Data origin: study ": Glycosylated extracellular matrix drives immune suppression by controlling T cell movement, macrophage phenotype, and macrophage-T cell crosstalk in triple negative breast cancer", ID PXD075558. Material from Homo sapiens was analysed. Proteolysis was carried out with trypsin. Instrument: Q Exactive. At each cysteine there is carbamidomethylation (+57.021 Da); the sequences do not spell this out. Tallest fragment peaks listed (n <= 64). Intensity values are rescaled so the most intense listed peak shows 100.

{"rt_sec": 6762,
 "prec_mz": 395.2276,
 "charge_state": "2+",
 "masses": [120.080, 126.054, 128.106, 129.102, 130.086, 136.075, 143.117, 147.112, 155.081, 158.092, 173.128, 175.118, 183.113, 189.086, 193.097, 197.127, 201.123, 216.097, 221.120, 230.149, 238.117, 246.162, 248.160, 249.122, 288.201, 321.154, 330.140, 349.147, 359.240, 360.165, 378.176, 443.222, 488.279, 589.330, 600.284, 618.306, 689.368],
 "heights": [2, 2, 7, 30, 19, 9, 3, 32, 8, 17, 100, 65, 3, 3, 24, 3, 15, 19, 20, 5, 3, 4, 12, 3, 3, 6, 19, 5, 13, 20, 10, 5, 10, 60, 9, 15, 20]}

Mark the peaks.
175.118 [y1], 288.201 [y2], 359.240 [y3], 488.279 [y4], 589.330 [y5], 201.123 [b2], 158.092 [y1-NH3], 183.113 [b2-H2O], 173.128 [a2]

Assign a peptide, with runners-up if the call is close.
SITEALR (95%)

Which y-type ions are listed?
y1, y2, y3, y4 and y5.

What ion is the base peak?
Peak m/z 173.128 -> a2: the first 2 residues (SI), charge 1+, minus CO.